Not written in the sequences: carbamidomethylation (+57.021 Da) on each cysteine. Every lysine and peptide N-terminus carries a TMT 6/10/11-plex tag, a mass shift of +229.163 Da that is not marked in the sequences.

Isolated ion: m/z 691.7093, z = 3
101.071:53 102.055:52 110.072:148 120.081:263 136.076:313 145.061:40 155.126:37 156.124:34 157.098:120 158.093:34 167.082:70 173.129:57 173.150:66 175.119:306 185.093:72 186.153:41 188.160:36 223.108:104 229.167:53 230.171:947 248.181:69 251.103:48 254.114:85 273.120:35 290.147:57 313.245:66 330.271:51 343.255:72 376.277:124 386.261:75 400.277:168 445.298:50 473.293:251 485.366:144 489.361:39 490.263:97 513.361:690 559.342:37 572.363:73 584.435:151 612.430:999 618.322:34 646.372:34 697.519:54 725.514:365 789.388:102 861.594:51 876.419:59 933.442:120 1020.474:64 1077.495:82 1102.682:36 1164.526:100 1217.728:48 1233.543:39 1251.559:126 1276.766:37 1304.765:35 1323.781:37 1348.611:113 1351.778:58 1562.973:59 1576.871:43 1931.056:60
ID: LGLVIPSSGSGSGNQSIDR
Probability: 99%
PTMs: only the fixed ones
Molecular formula: C84[13C]4H150N25[15N]O31
Precursor error: -0.2 ppm
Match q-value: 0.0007
Protein: Zinc finger and BTB domain-containing protein 21 (ZBTB21, Q9ULJ3)
Measured neutral mass: 2072.106 Da
Order taken from the database: G13-N14, S16-I17
Matched peaks: [(612.430, "b4"), (230.171, "tag ion"), (513.361, "b3"), (725.514, "b5"), (175.119, "y1"), (400.277, "b2"), (584.435, "a4"), (485.366, "a3"), (1251.559, "y13"), (933.442, "y9"), (157.098, "int. PS-28"), (1348.611, "y14"), (789.388, "y7"), (1164.526, "y12"), (490.263, "y4"), (1077.495, "y11"), (185.093, "int. PS"), (343.255, "b1"), (167.082, "int. PS-18"), (1020.474, "y10"), (876.419, "y8"), (290.147, "y2"), (697.519, "a5"), (101.071, "imm(Q)"), (145.061, "int. SG"), (1233.543, "y13-18"), (273.120, "y2-17"), (618.322, "y5"), (158.093, "y1-17")]

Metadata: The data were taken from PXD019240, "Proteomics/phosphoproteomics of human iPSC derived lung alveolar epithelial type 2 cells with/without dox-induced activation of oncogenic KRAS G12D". The sample was sourced from Homo sapiens. The proteins were cleaved with trypsin. What were the spectra measured on? Q Exactive HF-X. The software merged each recognised isotope cluster into one peak at charge 1.